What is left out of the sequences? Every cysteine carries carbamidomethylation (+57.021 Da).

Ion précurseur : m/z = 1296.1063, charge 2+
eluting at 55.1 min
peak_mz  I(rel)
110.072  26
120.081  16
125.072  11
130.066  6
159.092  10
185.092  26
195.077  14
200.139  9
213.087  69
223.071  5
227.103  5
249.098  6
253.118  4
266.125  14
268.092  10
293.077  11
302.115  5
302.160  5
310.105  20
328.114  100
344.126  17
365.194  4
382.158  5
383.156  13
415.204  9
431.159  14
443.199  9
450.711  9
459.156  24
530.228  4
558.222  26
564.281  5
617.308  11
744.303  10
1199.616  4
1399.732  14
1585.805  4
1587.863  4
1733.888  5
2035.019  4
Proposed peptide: DPDMVWDFWSLRPESLHQVSF
P(correct): 99%
Other possibilities: none in contention
Precursor mass error: +1.1 ppm | Explained intensity: 80% | Source protein: Catalase (CAT, P04040)
Peak annotations: {"110.07": "imm(H)", "120.08": "imm(F)", "159.09": "imm(W)", "185.09": "a2", "195.08": "b2-H2O", "213.09": "b2", "227.10": "int. PE", "253.12": "y2", "266.13": "int. HQ", "302.12": "int. WD", "310.11": "b3-H2O", "328.11": "b3", "344.13": "int. PDM", "365.19": "int. HQV", "431.16": "a4", "443.20": "int. PDMV", "459.16": "b4", "530.23": "a5", "558.22": "b5", "564.28": "int. PESLH", "617.31": "y5", "744.30": "b6", "1199.62": "y10", "1399.73": "y12", "1585.81": "y13"}

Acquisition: The sample was sourced from Homo sapiens. Ions fragmented via HCD.